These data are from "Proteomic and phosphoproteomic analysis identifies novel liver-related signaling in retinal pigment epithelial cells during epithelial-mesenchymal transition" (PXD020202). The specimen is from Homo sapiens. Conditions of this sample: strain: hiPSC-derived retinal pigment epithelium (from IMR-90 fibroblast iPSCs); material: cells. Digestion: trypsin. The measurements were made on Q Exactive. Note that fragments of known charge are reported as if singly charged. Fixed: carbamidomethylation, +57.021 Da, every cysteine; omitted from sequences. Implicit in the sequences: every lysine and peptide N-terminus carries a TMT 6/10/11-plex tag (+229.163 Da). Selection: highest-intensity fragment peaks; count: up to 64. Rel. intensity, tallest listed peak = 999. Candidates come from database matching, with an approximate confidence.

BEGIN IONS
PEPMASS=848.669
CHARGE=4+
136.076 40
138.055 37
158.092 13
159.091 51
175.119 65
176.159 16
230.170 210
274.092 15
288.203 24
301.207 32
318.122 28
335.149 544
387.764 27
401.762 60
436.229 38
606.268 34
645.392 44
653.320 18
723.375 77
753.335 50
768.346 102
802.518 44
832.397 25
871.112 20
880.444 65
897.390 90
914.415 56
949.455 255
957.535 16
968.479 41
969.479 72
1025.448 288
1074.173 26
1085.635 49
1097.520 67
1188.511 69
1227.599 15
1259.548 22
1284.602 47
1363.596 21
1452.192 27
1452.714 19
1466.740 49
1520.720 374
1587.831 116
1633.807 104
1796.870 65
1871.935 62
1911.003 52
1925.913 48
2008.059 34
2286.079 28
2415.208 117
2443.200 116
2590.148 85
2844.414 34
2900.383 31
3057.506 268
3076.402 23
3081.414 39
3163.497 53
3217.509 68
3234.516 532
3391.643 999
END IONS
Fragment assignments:
  175.119 y1 +R
  335.149 y2 +C
  606.268 y5 +GVD
  753.335 y6 +F
  949.455 y8 +PV
  1466.740 y10 +CK
  1871.935 y13 +LYE
  2590.148 y19
  301.207 b1 +A
  802.518 b4 +SGK
  401.762 b4²⁺
  1085.635 b7 +PGE
  1520.720 b10 +CCD
  1633.807 b11 +L
  1796.870 b12 +Y
  1925.913 b13 +E
  2443.200 b15 +CK
  880.444 b17³⁺ +PV
  3057.506 b21
  3217.509 b22 +C
  158.092 y1-NH3
  318.122 y2-NH3
  2415.208 a15
  3391.643 precursor
  136.076 imm. Y
  230.170 cleaved tag
Peptide: ASGKPGECCDLYECKPVFGVDCR
How sure: 0.99
Mods: only the fixed ones | Calculated monoisotopic mass: 3390.6438 Da | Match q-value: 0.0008 | Protein: Cysteine-rich motor neuron 1 protein (CRIM1, Q9NZV1) | Observed mass: 3390.647 Da | Stretches of unproven order: S2-K4, P5-E7, C8-D10, C14-K15, P16-V17, G19-D21